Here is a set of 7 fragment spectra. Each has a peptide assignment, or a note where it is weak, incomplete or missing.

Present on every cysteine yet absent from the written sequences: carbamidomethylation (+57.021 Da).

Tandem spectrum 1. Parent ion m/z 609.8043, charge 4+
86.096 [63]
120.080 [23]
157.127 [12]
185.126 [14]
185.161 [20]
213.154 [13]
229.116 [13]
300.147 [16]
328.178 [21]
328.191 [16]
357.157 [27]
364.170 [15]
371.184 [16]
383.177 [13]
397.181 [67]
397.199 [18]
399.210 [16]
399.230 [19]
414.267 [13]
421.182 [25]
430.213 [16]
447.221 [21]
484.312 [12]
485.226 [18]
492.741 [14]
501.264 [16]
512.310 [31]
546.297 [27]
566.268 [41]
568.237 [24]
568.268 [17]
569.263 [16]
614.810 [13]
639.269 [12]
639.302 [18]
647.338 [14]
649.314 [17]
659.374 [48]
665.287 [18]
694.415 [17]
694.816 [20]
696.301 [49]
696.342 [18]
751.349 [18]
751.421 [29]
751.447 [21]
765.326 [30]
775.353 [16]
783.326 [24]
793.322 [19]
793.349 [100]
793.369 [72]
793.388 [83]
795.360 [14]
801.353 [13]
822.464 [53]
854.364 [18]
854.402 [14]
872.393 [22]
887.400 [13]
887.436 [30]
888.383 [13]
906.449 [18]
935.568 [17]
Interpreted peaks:
364.170  y3 +CGK
421.182  y4 +G
639.302  y6 +AF
696.301  y7 +G
793.369  y8 +P
397.181  y8^2
906.449  y9 +I
328.191  b3 +VLD
399.230  b4 +A
512.310  b5 +L
659.374  b6 +F
484.312  a5
357.157  internal-PCV
430.213  internal-PGAFG
86.096  imm. L/I
120.080  imm. F
Likeliest peptide: VLDALFPCVQGGTTAIPGAFGCGK (0.90)
Modified residues: only the fixed ones
Elemental formula: C108H170N28O32S2
Species: Homo sapiens

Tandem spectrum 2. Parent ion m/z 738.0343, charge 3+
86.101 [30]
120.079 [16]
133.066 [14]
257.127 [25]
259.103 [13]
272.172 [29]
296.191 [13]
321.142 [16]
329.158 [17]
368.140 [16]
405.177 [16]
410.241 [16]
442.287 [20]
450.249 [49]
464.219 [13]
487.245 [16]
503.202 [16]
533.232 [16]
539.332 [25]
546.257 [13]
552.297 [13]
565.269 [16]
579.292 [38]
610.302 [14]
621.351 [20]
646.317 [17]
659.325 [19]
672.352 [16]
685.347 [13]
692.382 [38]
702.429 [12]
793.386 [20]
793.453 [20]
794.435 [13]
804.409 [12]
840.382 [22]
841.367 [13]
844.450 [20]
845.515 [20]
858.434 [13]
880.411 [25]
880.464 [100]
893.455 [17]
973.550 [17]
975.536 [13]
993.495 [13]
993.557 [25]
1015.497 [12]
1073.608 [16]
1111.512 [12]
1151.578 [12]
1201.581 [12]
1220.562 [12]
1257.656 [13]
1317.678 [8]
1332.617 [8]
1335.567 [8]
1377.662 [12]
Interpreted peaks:
450.249  y3 +FQR
579.292  y4 +E
692.382  y5 +L
880.464  y7 +ST
405.177  b3 +FEQ
533.232  b4 +Q
646.317  b5 +L
1332.617  b12
975.536  y8-18
259.103  b2-18
120.079  imm. F
Likeliest peptide: FEQQLAQTDGTLSTLEFQR (0.90)
Modified residues: none
Elemental formula: C96H150N26O34
Species: Homo sapiens

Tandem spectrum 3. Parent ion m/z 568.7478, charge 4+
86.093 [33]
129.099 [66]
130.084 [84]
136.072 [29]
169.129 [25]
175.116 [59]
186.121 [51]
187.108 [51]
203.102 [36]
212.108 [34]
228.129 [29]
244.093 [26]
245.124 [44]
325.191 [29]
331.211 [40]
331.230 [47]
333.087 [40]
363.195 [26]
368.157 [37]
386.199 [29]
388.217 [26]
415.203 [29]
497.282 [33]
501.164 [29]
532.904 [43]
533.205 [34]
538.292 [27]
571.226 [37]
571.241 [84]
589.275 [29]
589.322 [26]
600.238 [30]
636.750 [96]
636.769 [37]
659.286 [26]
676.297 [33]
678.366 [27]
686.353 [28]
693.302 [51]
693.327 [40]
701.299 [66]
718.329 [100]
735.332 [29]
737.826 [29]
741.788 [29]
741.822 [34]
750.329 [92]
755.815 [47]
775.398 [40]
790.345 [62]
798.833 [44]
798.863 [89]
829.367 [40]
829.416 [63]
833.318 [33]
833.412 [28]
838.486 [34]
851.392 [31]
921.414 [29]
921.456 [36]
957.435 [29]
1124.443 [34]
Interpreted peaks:
175.116  y1 +R
735.332  y5
368.157  y5^2
571.241  y8^2 +YQD
636.750  y9^2 +M
693.302  y10^2 +L
750.329  y11^2 +N
798.863  y12^2 +P
532.904  y12^3
203.102  b2 +TT
676.297  b7
833.318  y6-17
1124.443  y8-17
741.822  y11-17^2
790.345  y12-17^2
325.191  internal-PNL
Likeliest peptide: TTSSANNPNLMYQDECDRR (0.90)
Modified residues: only the fixed ones
Elemental formula: C89H142N30O36S2
Species: Homo sapiens

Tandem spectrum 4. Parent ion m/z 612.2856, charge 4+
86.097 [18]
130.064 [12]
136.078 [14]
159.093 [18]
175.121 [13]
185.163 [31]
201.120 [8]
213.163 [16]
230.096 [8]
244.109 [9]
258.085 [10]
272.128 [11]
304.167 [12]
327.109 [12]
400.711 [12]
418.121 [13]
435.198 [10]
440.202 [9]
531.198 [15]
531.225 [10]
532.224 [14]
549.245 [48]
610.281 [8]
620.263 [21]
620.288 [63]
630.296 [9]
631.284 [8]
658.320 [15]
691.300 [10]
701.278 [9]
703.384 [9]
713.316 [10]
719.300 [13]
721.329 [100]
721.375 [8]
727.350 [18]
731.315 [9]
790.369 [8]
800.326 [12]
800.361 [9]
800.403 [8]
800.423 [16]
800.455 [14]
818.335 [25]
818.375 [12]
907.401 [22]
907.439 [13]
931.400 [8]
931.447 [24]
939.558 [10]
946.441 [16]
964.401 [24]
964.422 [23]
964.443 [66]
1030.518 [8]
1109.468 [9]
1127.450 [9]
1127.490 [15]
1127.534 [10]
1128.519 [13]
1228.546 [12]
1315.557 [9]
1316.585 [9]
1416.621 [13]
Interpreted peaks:
175.121  y1 +R
304.167  y2 +E
435.198  y3 +M
549.245  y4 +N
620.288  y5 +A
721.329  y6 +T
907.401  y7 +W
964.422  y8 +G
1127.490  y9 +Y
1228.546  y10 +T
1315.557  y11 +S
1416.621  y12 +T
213.163  b2 +LV
658.320  b6
931.447  b8 +CI
1030.518  b9 +V
531.225  y4-18
532.224  y4-17
1109.468  y9-18
185.163  a2
244.109  internal-GW
418.121  internal-PCC
86.097  imm. L/I
136.078  imm. Y
159.093  imm. W
Likeliest peptide: LVTSPCCIVTSTYGWTANMER (0.99)
Modified residues: only the fixed ones
Elemental formula: C104H164N28O34S3
Species: Homo sapiens

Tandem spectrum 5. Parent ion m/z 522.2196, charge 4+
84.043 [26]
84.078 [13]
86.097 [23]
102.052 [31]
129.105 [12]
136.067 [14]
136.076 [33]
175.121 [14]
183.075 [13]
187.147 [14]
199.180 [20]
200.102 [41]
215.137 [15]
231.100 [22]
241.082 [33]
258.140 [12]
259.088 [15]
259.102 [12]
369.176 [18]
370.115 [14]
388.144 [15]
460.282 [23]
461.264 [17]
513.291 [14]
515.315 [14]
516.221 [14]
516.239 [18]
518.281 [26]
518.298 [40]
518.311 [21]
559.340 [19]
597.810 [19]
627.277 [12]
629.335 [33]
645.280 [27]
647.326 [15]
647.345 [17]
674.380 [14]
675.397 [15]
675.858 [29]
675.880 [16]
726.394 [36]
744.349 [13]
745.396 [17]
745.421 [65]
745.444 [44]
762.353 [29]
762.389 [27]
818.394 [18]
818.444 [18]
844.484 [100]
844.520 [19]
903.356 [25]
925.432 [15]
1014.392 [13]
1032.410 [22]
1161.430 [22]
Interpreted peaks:
461.264  y4
518.298  y5 +G
647.345  y6 +E
762.353  y7 +D
925.432  y8 +Y
258.140  b2 +KE
516.239  b4 +EE
645.280  b5 +E
903.356  b7 +EE
1032.410  b8 +E
1161.430  b9 +E
629.335  y6-18
744.349  y7-18
369.176  b3-18
627.277  b5-18
1014.392  b8-18
86.097  imm. L/I
136.076  imm. Y
Likeliest peptide: KEEEEEEEEYDEGSNLK (0.99)
Modified residues: none
Elemental formula: C85H128N20O41
Species: Homo sapiens

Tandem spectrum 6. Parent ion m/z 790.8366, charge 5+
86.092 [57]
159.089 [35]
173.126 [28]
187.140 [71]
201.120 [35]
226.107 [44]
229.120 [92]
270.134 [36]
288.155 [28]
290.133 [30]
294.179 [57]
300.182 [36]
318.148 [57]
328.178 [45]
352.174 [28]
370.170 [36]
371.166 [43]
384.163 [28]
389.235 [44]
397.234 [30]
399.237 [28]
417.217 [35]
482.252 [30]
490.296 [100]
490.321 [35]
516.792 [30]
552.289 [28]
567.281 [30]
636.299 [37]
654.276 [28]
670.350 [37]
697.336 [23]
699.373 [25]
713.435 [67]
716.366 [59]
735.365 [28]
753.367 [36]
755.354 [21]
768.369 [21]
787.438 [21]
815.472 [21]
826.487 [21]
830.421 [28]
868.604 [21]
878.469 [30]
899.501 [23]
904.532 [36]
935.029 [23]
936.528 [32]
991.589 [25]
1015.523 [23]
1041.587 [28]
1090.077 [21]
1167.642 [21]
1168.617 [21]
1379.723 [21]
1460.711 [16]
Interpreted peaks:
294.179  y2 +FK
490.296  y4 +PV
1041.587  y9
878.469  y16^2
935.029  y17^2 +L
229.120  b2 +VE
716.366  b7
201.120  a2
787.438  prec-17^5
288.155  internal-LSS
318.148  internal-PGY
370.170  internal-PGTN
417.217  internal-PGYV
159.089  imm. W
Likeliest peptide: VEVAPGYVVTVLTWPGTNPTLSSILLNSHTDVVPVFK (0.60)

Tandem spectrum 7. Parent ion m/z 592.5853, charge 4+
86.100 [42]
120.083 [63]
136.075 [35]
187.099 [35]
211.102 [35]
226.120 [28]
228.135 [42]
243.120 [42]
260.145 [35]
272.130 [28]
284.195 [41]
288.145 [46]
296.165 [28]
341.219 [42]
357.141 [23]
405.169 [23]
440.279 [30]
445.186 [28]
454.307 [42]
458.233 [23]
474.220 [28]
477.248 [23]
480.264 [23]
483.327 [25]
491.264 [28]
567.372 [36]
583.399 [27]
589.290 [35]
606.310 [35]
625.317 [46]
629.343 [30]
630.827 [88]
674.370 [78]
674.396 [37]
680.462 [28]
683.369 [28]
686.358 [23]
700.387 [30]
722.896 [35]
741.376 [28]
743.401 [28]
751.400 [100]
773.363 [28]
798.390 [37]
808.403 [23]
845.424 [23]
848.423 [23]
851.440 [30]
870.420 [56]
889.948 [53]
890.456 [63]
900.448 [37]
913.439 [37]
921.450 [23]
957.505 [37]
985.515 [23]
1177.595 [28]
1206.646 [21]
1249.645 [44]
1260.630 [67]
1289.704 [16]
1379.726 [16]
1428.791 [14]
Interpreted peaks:
674.370  y6
1260.630  y11
630.827  y11^2
722.896  y13^2 +AI
751.400  y14^2 +G
851.440  y16^2 +AE
957.505  y18^2 +IV
228.135  b2 +LN
341.219  b3 +I
454.307  b4 +I
Likeliest peptide: LNIIIVAEGAIDTQNKPITSEK (0.90)
Modified residues: none
Elemental formula: C104H179N27O35
Species: Homo sapiens

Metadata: Sample from Homo sapiens. Shotgun proteome profiling of a human induced pluripotent stem cell line using a long monolithic silica C18 column without prefractionation. Replicate injections were measured to build a protein database; no experimental comparison is designed. Digested with trypsin. Source instrument: TripleTOF 5600.